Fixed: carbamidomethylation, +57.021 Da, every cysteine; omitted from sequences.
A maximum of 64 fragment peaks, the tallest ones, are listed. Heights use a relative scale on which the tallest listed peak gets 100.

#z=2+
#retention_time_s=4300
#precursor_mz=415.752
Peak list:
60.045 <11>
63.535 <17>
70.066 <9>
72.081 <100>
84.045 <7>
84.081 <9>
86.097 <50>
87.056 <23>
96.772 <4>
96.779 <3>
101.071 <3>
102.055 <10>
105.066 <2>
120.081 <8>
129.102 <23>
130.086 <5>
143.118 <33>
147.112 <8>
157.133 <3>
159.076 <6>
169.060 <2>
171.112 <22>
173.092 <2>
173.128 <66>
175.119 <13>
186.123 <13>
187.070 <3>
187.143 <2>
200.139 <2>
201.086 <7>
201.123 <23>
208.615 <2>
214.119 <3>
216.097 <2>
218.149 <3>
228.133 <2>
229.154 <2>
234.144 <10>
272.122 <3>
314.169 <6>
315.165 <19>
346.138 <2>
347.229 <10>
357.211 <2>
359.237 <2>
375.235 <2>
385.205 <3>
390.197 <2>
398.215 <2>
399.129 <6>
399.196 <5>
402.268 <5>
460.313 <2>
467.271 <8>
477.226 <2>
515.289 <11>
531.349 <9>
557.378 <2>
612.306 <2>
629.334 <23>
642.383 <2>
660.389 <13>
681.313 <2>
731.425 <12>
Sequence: VAEAIISK [near certain]
Modifications: none; Intensity explained: 67%; Bond coverage: 7 of 7
Ions assigned:
147.112	y1
234.144	y2
347.229	y3
460.313	y4
531.349	y5
660.389	y6
731.425	y7
171.112	b2
129.102	y1-H2O
130.086	y1-NH3
642.383	y6-H2O
357.211	y7-H2O++
143.118	a2
173.092	int. AE-CO
173.128	int. IS-CO
201.086	int. AE
201.123	int. IS
272.122	int. AEA
314.169	int. EAI
385.205	int. AEAI
60.045	S immonium
72.081	V immonium
84.045	E-H2O immonium
84.081	K-NH3 immonium
86.097	L/I immonium
102.055	E immonium

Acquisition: Enzyme used for proteolysis: trypsin. Data were collected with HCD fragmentation on Q Exactive.